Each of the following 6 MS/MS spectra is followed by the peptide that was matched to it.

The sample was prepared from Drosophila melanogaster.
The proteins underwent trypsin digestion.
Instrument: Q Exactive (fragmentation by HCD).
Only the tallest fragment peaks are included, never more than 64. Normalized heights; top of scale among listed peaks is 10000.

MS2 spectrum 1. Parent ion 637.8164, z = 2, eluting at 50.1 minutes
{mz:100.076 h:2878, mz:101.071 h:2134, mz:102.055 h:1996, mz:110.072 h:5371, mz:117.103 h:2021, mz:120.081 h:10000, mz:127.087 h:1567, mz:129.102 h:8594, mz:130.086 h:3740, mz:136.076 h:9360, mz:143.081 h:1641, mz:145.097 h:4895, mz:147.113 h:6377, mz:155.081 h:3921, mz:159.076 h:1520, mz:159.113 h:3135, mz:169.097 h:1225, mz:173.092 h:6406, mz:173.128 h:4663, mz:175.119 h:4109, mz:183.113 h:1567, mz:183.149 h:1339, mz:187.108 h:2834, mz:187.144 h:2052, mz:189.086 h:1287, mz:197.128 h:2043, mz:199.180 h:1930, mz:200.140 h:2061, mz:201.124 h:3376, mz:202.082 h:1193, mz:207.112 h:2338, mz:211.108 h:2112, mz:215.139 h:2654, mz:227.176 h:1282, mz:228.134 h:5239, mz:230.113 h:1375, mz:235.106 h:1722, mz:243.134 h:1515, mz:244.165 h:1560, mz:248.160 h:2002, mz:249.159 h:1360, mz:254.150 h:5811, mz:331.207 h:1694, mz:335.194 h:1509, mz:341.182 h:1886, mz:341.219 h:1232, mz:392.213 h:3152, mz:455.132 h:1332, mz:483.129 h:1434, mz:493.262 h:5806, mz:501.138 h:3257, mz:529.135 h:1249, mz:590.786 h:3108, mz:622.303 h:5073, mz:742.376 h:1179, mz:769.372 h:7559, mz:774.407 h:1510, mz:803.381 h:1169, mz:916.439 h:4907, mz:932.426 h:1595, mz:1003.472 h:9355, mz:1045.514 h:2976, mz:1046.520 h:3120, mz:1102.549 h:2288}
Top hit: ATVSFFETGSTK
Conf.: very high, 99%
Formula: C57H87N13O20
Peak labels: 102.055 is E immonium | 120.081 is F immonium | 129.102 is y1-18 | 130.086 is y1-17 | 145.097 is a2 | 147.113 is y1 | 155.081 is b2-18 | 159.076 is TG internal | 159.113 is VS-28 internal | 169.097 is VS-18 internal | 173.092 is b2 | 173.128 is TV-28 internal | 183.113 is TV-18 internal | 187.108 is VS internal | 189.086 is ST internal | 201.124 is TV internal | 207.112 is SF-28 internal | 235.106 is SF internal | 244.165 is a3 | 248.160 is y2 | 254.150 is b3-18 | 335.194 is y3 | 341.182 is b4-18 | 392.213 is y4 | 493.262 is y5 | 622.303 is y6 | 769.372 is y7 | 916.439 is y8 | 1003.472 is y9 | 1102.549 is y10

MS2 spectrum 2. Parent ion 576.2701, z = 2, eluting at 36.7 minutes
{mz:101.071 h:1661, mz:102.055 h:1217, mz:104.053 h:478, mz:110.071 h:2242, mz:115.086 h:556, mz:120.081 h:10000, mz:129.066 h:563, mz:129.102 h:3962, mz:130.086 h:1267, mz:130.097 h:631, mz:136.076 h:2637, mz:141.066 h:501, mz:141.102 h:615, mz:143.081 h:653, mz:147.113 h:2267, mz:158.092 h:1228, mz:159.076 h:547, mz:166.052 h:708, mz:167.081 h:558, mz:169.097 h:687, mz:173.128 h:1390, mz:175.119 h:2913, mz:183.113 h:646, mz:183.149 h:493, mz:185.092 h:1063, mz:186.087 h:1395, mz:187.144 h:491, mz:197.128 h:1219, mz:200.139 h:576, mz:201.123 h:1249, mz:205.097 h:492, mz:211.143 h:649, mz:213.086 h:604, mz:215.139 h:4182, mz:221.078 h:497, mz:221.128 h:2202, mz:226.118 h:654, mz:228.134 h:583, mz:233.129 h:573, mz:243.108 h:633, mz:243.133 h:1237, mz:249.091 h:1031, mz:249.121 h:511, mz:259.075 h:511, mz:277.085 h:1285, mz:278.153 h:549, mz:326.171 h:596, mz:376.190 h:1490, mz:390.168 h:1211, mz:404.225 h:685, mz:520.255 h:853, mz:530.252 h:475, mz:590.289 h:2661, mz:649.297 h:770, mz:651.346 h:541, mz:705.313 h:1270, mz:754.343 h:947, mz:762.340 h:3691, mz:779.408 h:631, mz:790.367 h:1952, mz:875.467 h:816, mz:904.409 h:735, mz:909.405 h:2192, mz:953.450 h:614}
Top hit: ELFGDGEQTR
Conf.: very high, 99%
Formula: C48H74N14O19
Peak labels: 101.071 is Q immonium | 102.055 is a1 | 120.081 is F immonium | 158.092 is y1-17 | 175.119 is y1 | 215.139 is a2 | 243.133 is b2 | 404.225 is y3 | 590.289 is y5 | 705.313 is y6 | 762.340 is y7 | 909.405 is y8

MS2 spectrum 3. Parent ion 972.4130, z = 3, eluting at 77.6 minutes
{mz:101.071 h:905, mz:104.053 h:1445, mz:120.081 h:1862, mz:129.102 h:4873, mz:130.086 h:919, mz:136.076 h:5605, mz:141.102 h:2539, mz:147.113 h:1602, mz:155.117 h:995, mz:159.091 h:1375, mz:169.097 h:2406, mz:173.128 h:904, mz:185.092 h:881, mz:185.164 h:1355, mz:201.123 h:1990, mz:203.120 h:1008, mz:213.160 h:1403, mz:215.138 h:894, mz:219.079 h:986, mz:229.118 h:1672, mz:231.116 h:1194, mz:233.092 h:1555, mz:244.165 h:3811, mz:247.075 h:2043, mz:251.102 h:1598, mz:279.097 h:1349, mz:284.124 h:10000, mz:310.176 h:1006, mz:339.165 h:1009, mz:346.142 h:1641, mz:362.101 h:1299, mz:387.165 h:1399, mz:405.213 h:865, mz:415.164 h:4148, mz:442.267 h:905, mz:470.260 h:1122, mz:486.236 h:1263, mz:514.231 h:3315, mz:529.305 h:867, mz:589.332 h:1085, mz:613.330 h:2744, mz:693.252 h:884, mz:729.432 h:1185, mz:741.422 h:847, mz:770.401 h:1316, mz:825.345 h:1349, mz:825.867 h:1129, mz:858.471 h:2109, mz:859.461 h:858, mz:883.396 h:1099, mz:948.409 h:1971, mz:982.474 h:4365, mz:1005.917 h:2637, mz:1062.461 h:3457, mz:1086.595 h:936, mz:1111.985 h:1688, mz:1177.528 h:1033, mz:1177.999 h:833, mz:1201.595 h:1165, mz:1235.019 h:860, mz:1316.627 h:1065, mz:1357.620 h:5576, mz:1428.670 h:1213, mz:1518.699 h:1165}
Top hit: YDPADMVIDMDMSDDDIDESLREPK
Conf.: very high, 99%
Formula: C120H187N29O49S3
Peak labels: 104.053 is M immonium | 129.102 is y1-18 | 130.086 is y1-17 | 136.076 is Y immonium | 147.113 is y1 | 244.165 is y2 | 251.102 is a2 | 279.097 is b2 | 284.124 is DPA internal | 346.142 is DMV internal | 362.101 is DMD internal | 415.164 is PADM internal | 514.231 is PADMV internal | 529.305 is y4 | 693.252 is b6 | 729.432 is y6 | 858.471 is y7 | 948.409 is y16^2 | 1005.917 is y17^2 | 1062.461 is y18^2 | 1086.595 is y9 | 1111.985 is y19^2 | 1177.528 is y20^2 | 1201.595 is y10 | 1235.019 is y21^2 | 1316.627 is y11 | 1518.699 is y13

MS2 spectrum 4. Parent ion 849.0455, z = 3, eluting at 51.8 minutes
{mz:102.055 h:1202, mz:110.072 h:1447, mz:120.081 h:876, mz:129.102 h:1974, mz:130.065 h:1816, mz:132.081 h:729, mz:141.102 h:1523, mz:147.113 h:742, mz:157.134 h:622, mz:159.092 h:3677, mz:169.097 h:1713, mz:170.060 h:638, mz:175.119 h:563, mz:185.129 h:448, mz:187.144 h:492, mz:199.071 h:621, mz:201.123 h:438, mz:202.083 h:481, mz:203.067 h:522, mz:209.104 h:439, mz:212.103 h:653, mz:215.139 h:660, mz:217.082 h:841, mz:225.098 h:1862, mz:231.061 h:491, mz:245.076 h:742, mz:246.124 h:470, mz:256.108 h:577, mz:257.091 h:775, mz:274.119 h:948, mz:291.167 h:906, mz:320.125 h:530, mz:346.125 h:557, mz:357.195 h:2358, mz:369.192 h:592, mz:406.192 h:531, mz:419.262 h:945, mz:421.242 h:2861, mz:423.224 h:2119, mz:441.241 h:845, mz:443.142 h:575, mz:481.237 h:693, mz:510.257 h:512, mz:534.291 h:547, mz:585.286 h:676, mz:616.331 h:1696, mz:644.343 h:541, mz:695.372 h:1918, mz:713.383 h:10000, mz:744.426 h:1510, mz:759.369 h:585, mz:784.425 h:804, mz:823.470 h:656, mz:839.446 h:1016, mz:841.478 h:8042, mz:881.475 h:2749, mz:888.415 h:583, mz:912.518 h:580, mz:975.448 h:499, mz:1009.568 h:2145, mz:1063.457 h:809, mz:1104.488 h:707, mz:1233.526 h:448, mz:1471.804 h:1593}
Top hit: KWSLEDESEEDDSNPAPPLDSGK
Conf.: very high, 99%
Formula: C107H161N27O45
Peak labels: 102.055 is E immonium | 129.102 is y1-18 | 147.113 is y1 | 159.092 is W immonium | 291.167 is y3 | 346.125 is ESE internal | 357.195 is y7^2 | 406.192 is y4 | 423.224 is PPLD internal | 441.241 is y9^2 | 510.257 is PPLDS internal | 616.331 is y6 | 644.343 is b5 | 695.372 is y7-18 | 713.383 is y7 | 759.369 is b6 | 784.425 is y8 | 881.475 is y9 | 888.415 is b7 | 975.448 is b8 | 1063.457 is y20-18^2 | 1104.488 is b9 | 1233.526 is b10

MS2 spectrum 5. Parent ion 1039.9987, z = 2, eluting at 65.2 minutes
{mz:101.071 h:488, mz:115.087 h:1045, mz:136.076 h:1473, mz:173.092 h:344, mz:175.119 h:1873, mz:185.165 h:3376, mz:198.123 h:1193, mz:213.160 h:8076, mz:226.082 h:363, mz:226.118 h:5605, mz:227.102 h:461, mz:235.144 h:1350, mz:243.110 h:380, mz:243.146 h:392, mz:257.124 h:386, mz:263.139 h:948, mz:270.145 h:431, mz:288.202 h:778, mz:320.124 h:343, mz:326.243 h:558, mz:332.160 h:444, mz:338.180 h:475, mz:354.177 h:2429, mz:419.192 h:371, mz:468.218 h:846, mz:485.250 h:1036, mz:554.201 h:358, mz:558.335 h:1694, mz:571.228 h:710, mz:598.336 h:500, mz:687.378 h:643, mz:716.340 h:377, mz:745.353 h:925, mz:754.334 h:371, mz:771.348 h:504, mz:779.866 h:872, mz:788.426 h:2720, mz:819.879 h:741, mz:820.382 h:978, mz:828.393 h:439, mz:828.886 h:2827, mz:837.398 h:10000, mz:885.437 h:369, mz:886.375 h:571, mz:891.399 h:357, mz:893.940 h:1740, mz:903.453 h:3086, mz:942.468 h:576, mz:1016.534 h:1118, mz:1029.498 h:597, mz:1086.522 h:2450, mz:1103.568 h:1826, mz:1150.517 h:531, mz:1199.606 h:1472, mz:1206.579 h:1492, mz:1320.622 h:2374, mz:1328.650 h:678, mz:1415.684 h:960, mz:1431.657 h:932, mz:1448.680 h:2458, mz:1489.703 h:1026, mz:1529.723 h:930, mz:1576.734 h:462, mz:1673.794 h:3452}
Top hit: VYSSLNSELGSSQEIFYR
Conf.: high, 90%
Formula: C92H139N23O32
Peak labels: 101.071 is Q immonium | 136.076 is Y immonium | 175.119 is y1 | 235.144 is a2 | 263.139 is b2 | 332.160 is b3-18 | 338.180 is y2 | 419.192 is b4-18 | 485.250 is y3 | 598.336 is y4 | 942.468 is y7 | 1029.498 is y8 | 1086.522 is y9 | 1199.606 is y10 | 1328.650 is y11 | 1415.684 is y12 | 1529.723 is y13

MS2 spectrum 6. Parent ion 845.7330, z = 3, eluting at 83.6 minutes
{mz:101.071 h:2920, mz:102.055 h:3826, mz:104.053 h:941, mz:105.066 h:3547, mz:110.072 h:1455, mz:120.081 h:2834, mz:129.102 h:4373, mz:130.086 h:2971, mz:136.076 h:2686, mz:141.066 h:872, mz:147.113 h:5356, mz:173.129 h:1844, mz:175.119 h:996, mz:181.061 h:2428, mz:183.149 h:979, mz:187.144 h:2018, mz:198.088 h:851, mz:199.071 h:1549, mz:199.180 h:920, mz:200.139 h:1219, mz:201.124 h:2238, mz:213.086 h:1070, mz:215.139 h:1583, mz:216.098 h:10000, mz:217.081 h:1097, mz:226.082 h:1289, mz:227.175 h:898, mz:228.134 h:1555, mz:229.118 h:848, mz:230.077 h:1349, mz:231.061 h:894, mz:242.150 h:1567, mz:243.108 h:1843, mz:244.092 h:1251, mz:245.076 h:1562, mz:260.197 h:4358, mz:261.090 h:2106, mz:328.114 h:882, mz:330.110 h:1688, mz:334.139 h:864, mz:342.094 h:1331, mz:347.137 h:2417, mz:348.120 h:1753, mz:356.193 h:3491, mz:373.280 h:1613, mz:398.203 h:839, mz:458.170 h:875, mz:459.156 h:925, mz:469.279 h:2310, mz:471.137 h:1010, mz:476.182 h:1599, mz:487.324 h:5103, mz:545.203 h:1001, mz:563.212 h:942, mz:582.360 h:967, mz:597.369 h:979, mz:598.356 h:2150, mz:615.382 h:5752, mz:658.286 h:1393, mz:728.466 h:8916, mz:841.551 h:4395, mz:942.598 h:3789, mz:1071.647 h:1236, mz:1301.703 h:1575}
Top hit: SQMESIADNEEDDETLLQNILK
Conf.: very high, 99%
Formula: C104H171N27O44S
Peak labels: 101.071 is Q immonium | 102.055 is E immonium | 104.053 is M immonium | 129.102 is y1-18 | 130.086 is y1-17 | 147.113 is y1 | 173.129 is SI-28 internal | 187.144 is y3^2 | 198.088 is b2-18 | 199.071 is b2-17 | 199.180 is LL-28 internal | 200.139 is NI-28 internal | 201.124 is SI internal | 215.139 is TL internal | 216.098 is b2 | 217.081 is ES internal | 226.082 is NE-18 internal | 227.175 is LL internal | 228.134 is NI internal | 230.077 is DN internal | 231.061 is DD internal | 242.150 is LQ internal | 243.108 is QN internal | 244.092 is NE internal | 245.076 is ED internal | 260.197 is y2 | 261.090 is ME internal | 330.110 is b3-17 | 347.137 is b3 | 348.120 is MES internal | 356.193 is LQN internal | 373.280 is y3 | 458.170 is b4-18 | 459.156 is b4-17 | 469.279 is LLQN internal | 476.182 is b4 | 487.324 is y4 | 545.203 is b5-18 | 563.212 is b5 | 598.356 is y5-17 | 615.382 is y5 | 658.286 is b6-18 | 728.466 is y6 | 841.551 is y7 | 942.598 is y8 | 1071.647 is y9 | 1301.703 is y11